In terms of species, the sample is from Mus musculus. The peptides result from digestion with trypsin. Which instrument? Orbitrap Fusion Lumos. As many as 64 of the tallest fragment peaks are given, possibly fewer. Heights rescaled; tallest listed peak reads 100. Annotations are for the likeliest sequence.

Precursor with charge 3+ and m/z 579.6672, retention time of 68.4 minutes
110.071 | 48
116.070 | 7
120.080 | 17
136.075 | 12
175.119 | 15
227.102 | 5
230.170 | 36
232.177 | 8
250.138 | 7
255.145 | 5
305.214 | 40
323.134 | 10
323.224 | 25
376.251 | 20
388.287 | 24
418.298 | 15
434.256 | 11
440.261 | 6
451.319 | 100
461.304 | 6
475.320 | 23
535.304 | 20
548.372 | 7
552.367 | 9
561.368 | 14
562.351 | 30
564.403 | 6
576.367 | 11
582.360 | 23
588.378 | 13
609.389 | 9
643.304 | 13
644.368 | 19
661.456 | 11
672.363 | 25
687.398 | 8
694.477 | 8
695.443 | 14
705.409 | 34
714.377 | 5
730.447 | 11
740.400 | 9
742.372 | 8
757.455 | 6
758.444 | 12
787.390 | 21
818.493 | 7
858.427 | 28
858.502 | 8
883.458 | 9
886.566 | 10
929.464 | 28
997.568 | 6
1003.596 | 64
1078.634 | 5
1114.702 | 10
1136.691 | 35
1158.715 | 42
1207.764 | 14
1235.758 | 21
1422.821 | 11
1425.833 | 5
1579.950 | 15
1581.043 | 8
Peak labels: 451.319 is y1, 582.360 is y2, 695.443 is y3, 434.256 is b1, 535.304 is b2, 672.363 is b3, 787.390 is b4, 858.427 is b5, 929.464 is b6, 644.368 is a3, 110.071 is immonium H, 305.214 is cleaved tag
Match: [TMTpro]-ETHN[Deamidated]AAIIMK[TMTpro], confident
Formula: C64[13C]14H131N15[15N]4O22S; Precursor error: +0.6 ppm; Share of listed intensity explained: 34%; Protein match: Glia maturation factor beta (Gmfb, Q9CQI3); Taxon: Mus musculus; Precursor neutral mass: 1735.980 Da